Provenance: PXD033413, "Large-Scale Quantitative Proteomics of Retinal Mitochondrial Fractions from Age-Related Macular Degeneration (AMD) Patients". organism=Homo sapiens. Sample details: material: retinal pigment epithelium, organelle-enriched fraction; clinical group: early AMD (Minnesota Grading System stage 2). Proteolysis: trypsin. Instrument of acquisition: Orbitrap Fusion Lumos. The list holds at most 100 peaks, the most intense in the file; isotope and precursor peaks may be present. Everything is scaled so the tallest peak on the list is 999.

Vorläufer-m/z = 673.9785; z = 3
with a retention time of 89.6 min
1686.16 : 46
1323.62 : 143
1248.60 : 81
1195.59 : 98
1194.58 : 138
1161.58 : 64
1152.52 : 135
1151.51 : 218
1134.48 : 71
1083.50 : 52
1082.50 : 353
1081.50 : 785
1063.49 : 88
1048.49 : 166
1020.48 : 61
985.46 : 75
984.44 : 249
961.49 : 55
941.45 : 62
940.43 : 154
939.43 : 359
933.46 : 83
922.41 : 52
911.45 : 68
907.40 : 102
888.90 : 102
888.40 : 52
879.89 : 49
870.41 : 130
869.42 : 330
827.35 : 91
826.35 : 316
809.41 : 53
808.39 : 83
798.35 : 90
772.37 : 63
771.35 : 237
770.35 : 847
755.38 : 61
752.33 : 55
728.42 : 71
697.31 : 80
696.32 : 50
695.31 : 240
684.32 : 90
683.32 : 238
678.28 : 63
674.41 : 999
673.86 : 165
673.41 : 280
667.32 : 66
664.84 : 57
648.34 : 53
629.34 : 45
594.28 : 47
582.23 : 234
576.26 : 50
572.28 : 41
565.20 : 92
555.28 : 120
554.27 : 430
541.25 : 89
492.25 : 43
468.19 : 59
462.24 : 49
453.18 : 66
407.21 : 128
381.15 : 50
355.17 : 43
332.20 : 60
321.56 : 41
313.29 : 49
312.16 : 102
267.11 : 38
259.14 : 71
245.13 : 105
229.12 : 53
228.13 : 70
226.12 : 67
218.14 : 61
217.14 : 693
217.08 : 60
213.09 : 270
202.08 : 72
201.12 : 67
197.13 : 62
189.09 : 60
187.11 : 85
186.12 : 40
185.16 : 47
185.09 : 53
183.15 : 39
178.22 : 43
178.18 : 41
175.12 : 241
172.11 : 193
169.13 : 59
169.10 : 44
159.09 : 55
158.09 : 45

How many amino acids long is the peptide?
It has 17 residues.

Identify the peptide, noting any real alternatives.
MLNSNHELPDVSEFMTR (0.99)

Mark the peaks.
770.35,y6
1081.50,y9
217.14,a2
554.27,y4
939.43,b8
1082.50,y9 M+1
869.42,y7
826.35,b7
213.09,int(PD)
984.44,y8
175.12,y1
683.32,y5
771.35,y6 M+1
1151.51,b10
940.43,b8 M+1
1323.62,y11
1194.58,y10
1152.52,b10 M+1
870.41,y7 M+1
407.21,y3
555.28,y4 M+1
245.13,b2
312.16,int(PDV)
888.90,y15^2+ M+1
1195.59,y10 M+1
827.35,b7 M+1
798.35,b14-H2O^2+
684.32,y5 M+1
541.25,y9^2+
1063.49,y9-H2O
187.11,int(VS)
697.31,b6
202.08,int(NS)
259.14,y2-NH3
1134.48,b10-NH3
228.13,int(LN)
453.18,int(NSNH)
218.14,a2 M+1
189.09,int(SE-CO)
217.08,int(SE)
752.33,y6-H2O
185.09,int(PD-CO)
888.40,y15^2+
1083.50,y9 M+2
922.41,b8-NH3
381.15,int(NHE)
576.26,b10^2+
879.89,y15-NH3^2+
158.09,y1-NH3
169.10,int(VS-H2O)
267.11,int(HE)

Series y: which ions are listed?
y1, y3, y4, y5, y6, y7, y8, y9, y10, y11 and y15.